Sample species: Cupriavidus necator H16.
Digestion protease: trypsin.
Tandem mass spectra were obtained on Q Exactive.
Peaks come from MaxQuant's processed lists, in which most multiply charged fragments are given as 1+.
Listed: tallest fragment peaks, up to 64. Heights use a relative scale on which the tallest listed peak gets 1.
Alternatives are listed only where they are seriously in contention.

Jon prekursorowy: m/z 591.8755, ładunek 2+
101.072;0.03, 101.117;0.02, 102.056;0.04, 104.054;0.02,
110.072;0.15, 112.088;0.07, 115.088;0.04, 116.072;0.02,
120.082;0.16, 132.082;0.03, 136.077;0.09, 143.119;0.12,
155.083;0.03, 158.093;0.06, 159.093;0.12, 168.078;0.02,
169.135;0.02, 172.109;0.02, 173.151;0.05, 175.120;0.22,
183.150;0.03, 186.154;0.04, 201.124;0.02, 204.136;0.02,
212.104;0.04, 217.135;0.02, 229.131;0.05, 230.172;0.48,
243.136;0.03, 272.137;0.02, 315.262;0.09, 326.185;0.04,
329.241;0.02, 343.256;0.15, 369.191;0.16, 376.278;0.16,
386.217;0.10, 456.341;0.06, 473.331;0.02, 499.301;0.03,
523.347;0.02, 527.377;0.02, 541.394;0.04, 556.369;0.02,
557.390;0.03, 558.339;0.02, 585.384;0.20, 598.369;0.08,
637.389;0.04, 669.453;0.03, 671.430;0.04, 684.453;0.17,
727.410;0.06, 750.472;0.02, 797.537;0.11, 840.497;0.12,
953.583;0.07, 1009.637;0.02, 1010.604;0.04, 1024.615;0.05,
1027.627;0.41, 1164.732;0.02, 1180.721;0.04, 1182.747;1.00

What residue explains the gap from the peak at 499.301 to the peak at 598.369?
A residue mass of 99.068, that of valine (V), matches the observed gap of 99.068.

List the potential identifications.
{"[+229.1629]-LLEVLPGGR": "99%"}

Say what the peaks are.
{"1182.747": "precursor", "230.172": "intact tag", "175.120": "y1", "585.384": "b3", "684.453": "b4", "369.191": "y4-NH3", "343.256": "b1", "840.497": "y8", "797.537": "b5", "386.217": "y4", "315.262": "a1", "598.369": "y6", "112.088": "imm. R-NH3", "158.093": "y1-NH3", "727.410": "y7", "456.341": "b2", "212.104": "internal-PGG", "102.056": "imm. E", "499.301": "y5", "557.390": "a3", "272.137": "y3-NH3"}

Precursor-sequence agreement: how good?
Error in ppm: +2.5 (calculated m/z 591.8740).

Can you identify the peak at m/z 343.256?
The peak at m/z 343.256 is assigned to b1, which represents the first residue (L), charge 1+.